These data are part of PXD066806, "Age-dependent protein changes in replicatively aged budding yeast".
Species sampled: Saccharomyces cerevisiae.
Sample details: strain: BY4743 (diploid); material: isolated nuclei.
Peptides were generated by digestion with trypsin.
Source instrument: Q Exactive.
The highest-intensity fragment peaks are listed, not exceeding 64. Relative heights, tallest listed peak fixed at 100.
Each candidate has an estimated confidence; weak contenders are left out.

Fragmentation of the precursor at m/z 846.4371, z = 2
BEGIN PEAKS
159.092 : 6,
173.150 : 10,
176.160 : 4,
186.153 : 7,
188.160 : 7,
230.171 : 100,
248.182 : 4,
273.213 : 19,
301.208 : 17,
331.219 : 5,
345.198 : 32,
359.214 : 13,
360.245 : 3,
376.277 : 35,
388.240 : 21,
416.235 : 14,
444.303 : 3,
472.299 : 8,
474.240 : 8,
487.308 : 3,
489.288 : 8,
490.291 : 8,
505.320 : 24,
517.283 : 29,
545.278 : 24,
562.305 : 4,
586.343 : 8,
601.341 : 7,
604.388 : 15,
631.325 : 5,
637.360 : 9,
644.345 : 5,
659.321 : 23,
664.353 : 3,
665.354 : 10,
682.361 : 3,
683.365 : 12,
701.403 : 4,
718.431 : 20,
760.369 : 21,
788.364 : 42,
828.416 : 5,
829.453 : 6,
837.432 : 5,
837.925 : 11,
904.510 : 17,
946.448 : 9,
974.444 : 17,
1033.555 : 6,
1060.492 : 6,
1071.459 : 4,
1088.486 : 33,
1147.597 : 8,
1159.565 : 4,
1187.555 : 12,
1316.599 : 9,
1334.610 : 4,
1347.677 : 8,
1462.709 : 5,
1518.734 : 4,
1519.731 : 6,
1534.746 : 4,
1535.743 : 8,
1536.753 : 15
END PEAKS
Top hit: [+229.1629]-DAENEWNVEK[+229.1629] (near certain, 99%)
PTMs: a TMT 6/10/11-plex tag on the N-terminus and a TMT 6/10/11-plex tag on K10 | Formula: C68[13C]8H116N16[15N]2O25 | Calculated mass: 1690.8568 Da | Precursor error: +1.7 ppm | Cleavages seen: 9 of 9 | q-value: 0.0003 | Protein: DNA-directed RNA polymerases I and III subunit RPAC1 (RPC40, P07703) | Position in protein: 26-35 | Neutral mass: 1690.860 Da | Stretches of unproven order: none
Identified fragments: 159.09 (immonium W); 230.17 (cleaved tag); 345.20 (b1); 376.28 (y1); 388.24 (a2); 416.24 (b2); 487.31 (y2-H2O); 505.32 (y2); 517.28 (y6²⁺); 545.28 (b3); 604.39 (y3); 631.33 (a4); 659.32 (b4); 701.40 (y4-NH3); 718.43 (y4); 760.37 (a5); 788.36 (b5); 837.43 (p-H2O²⁺); 837.93 (p-NH3²⁺); 904.51 (y5); 946.45 (a6); 974.44 (b6); 1033.56 (y6); 1060.49 (a7); 1071.46 (b7-NH3); 1088.49 (b7); 1147.60 (y7); 1159.57 (a8); 1187.56 (b8); 1316.60 (b9); 1347.68 (y9)